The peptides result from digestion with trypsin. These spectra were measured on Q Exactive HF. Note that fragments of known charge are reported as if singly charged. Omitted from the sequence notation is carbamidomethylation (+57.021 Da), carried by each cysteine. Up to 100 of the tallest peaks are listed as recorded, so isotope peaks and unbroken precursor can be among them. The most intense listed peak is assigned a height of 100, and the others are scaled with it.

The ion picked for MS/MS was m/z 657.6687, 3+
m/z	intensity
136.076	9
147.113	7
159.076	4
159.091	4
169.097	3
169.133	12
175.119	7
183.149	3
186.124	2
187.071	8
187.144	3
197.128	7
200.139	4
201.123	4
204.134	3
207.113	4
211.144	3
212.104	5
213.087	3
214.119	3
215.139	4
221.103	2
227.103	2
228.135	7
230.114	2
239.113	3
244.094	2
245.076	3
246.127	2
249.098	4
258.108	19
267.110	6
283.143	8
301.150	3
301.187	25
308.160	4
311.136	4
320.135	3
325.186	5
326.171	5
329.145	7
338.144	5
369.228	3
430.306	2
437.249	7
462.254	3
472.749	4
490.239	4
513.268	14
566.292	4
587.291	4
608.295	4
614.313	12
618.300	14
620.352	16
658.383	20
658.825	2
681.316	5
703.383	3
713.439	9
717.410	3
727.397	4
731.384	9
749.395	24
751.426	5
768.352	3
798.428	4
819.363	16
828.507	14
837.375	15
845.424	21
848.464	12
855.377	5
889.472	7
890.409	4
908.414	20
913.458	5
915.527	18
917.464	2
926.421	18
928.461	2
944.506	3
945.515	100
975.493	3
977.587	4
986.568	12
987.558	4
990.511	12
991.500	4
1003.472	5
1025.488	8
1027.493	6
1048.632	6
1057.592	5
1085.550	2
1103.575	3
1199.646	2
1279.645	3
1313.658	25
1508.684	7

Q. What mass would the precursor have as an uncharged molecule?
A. 1969.984 Da, from (m/z − 1.00728) × 3.

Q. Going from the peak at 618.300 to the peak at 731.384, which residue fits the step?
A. Observed difference: 113.084. Matching residue: leucine or isoleucine (L/I). Residue mass: 113.084.

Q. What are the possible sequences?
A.
1. REGFQLNVNDALTPDPGK, 0.99

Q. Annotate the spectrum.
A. y(1) 147.113; y(2)-H2O 186.124; y(2) 204.134; y(3) 301.187; b(8)(2+) 472.749; b(4) 490.239; y(5) 513.268; b(10)(2+) 587.291; y(6) 614.313; b(5) 618.300; a(6) 703.383; y(7) 727.397; b(6) 731.384; y(8) 798.428; b(7) 845.424; y(9) 913.458; b(8) 944.506; y(10) 1027.493

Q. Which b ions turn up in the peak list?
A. b4, b5, b6, b7, b8 and b10.

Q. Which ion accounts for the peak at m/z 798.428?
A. The ion observed at m/z 798.428 is y(8). It represents the last 8 residues (ALTPDPGK), charge 1+.

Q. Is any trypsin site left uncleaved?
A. 1, after R1.

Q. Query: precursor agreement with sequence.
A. A theoretical m/z of 657.6692 puts the error at -0.8 ppm.